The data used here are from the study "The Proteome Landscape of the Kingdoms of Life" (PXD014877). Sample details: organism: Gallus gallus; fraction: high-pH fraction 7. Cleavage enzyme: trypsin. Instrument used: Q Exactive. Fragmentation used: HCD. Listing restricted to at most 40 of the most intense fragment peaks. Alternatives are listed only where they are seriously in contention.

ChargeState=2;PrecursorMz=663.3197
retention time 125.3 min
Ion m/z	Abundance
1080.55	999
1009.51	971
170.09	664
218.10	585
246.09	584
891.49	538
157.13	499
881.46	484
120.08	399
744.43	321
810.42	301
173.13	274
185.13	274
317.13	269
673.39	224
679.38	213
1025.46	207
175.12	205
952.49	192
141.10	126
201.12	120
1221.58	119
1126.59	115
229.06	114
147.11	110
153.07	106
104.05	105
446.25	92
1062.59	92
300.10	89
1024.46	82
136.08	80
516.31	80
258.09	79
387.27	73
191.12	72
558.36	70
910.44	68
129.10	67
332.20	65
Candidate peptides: {"NMAGAAMYELVR": "near certain, 99%"}
Chemical formula: C56H92N16O17S2
Bonds covered: 9 of 11
Observed mass: 1324.625 Da
Matched peaks: 175.12 y1, 387.27 y3, 516.31 y4, 679.38 y5, 810.42 y6, 881.46 y7, 952.49 y8, 1009.51 y9, 1080.55 y10, 246.09 b2, 317.13 b3, 229.06 b2-17, 300.10 b3-17, 218.10 a2, 104.05 immonium M, 136.08 immonium Y